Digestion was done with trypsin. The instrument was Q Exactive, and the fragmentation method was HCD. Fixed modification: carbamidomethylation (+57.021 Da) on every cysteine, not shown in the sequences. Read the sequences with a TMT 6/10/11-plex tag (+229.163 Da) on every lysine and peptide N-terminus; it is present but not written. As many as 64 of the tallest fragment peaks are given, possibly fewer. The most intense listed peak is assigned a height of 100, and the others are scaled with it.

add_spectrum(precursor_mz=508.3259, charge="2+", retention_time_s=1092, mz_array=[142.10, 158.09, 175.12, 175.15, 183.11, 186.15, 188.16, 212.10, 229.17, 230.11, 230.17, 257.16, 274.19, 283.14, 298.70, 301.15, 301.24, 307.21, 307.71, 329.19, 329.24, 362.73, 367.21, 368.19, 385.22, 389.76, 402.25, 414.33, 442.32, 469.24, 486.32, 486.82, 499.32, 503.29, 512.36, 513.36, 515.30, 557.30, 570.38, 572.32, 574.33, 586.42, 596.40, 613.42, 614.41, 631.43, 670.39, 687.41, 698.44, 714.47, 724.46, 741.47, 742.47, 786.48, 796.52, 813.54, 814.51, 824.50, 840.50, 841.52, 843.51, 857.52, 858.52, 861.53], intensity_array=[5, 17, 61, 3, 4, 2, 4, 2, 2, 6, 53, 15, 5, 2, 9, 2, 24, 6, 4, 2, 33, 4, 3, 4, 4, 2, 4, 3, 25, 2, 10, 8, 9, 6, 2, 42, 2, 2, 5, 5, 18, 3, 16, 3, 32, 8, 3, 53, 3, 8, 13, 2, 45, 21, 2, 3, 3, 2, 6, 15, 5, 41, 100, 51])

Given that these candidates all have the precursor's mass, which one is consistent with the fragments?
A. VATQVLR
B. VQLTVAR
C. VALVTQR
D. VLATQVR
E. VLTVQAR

Answer: D
The number of matched b and y ions is 4 for A, 5 for B, 6 for C, 11 for D and 6 for E.

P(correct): 0.99
Assignments: 158.09 = y_1-17; 175.12 = y_1; 212.10 = internal TQ-18; 230.11 = internal TQ; 230.17 = intact tag; 257.16 = y_2-17; 274.19 = y_2; 301.24 = a_1; 329.24 = b_1; 385.22 = y_3-17; 402.25 = y_3; 414.33 = a_2; 442.32 = b_2; 499.32 = precursor-18^2; 503.29 = y_4; 513.36 = b_3; 557.30 = y_5-17; 574.33 = y_5; 586.42 = a_4; 596.40 = b_4-18; 614.41 = b_4; 670.39 = y_6-17; 687.41 = y_6; 714.47 = a_5; 724.46 = b_5-18; 742.47 = b_5